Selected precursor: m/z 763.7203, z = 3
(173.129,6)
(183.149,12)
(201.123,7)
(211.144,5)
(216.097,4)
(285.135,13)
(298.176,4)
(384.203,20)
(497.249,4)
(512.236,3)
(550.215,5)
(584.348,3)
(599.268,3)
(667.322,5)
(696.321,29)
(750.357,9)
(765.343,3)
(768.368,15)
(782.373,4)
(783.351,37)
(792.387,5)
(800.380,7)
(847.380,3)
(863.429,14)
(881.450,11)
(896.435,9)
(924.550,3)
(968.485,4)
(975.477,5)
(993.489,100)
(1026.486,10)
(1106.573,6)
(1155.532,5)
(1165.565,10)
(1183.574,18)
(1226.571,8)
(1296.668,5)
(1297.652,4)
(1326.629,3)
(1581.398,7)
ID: FHVPGETISSQIPISPSYSDK
Certainty: 99%
Modified residues: none; Molecular formula: C103H157N25O34; Theoretical neutral mass: 2288.1325 Da; Share of listed intensity explained: 82%; Backbone bonds with an ion: 13 of 20; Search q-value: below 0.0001; Measured neutral mass: 2288.139 Da; Residues whose order the peaks leave open: F1-H2, P4-E6, S10-Q11, Y18-K21
Annotation:
(173.129,6) = internal IS-CO
(183.149,12) = internal IP-CO
(201.123,7) = internal IS
(211.144,5) = internal IP
(216.097,4) = internal SQ
(285.135,13) = b2
(298.176,4) = internal PIS
(384.203,20) = b3
(497.249,4) = y9++
(512.236,3) = y4
(550.215,5) = internal PSYSD
(584.348,3) = ?
(599.268,3) = y5
(667.322,5) = b6
(696.321,29) = y6
(750.357,9) = b7-H2O
(765.343,3) = y7-H2O
(768.368,15) = b7
(782.373,4) = ?
(783.351,37) = y7
(792.387,5) = ?
(800.380,7) = ?
(847.380,3) = ?
(863.429,14) = ?
(881.450,11) = b8
(896.435,9) = y8
(924.550,3) = ?
(968.485,4) = b9
(975.477,5) = y9-H2O
(993.489,100) = y9
(1026.486,10) = ?
(1106.573,6) = y10
(1155.532,5) = ?
(1165.565,10) = b11-H2O
(1183.574,18) = b11
(1226.571,8) = ?
(1296.668,5) = b12
(1297.652,4) = ?
(1326.629,3) = ?
(1581.398,7) = ?

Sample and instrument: Sample source (organism): Schistosoma mansoni. Experimental condition: material: esophageal fragment; time: adult, 45 days after mouse infection. Peptides were generated by digestion with trypsin.